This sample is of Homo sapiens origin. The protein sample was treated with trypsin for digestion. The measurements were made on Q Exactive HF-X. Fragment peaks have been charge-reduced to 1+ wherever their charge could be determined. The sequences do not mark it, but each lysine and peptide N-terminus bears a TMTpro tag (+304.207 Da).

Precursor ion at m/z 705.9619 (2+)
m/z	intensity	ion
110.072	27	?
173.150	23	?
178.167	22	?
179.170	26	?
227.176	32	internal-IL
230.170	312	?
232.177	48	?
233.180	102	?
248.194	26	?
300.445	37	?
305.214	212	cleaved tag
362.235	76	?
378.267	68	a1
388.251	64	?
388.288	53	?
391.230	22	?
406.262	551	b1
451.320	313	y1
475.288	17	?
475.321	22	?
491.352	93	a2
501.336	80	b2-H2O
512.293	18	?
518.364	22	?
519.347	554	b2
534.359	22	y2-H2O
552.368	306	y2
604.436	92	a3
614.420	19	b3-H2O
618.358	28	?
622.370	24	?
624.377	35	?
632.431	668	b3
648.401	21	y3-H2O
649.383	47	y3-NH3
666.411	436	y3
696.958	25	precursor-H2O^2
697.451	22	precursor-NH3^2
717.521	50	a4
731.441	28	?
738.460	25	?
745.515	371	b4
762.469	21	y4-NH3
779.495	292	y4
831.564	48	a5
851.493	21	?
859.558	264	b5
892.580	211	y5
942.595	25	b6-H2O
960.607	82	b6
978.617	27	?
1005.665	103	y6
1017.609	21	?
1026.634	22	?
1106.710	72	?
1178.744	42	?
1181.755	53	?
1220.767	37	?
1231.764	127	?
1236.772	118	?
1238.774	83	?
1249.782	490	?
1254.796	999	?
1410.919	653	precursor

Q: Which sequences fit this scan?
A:
1. TILLNTK (0.99)

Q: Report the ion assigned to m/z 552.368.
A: That peak, m/z 552.368, is y2: the last 2 residues (TK), charge 1+.

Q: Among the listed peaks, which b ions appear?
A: b1, b2, b3, b4, b5 and b6.

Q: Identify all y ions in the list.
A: y1, y2, y3, y4, y5 and y6.

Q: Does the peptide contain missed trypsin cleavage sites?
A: No.